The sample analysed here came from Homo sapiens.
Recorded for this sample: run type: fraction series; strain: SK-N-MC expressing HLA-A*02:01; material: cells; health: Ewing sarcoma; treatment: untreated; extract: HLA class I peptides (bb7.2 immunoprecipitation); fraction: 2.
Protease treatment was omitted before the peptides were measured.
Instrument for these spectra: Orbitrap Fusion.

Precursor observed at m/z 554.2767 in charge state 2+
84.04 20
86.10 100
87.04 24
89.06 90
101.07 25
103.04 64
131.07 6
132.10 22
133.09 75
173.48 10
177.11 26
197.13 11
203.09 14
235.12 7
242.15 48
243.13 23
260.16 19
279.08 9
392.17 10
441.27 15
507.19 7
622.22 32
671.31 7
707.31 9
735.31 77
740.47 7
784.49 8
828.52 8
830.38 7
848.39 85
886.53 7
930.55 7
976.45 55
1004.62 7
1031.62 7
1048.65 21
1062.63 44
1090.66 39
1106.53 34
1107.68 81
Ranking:
* MM[Oxidation]LDDLLQL [0.55]
* M[Oxidation]MLDDLLQL [0.45]
The fragments leave the site open.
Protein match: T-complex protein 1 subunit eta (CCT7, Q99832)
Precursor neutral mass: 1106.539 Da
Identified fragments (first sequence): 86.10 imm(L/I) | 848.39 b7 | 735.31 b6 | 976.45 b8 | 242.15 y2-H2O | 622.22 b5 | 101.07 imm(Q) | 243.13 y2-NH3 | 132.10 y1 | 84.04 imm(Q-NH3) | 260.16 y2 | 392.17 b3 | 279.08 b2 | 707.31 a6 | 830.38 b7-H2O | 671.31 b6-CH4SO | 507.19 b4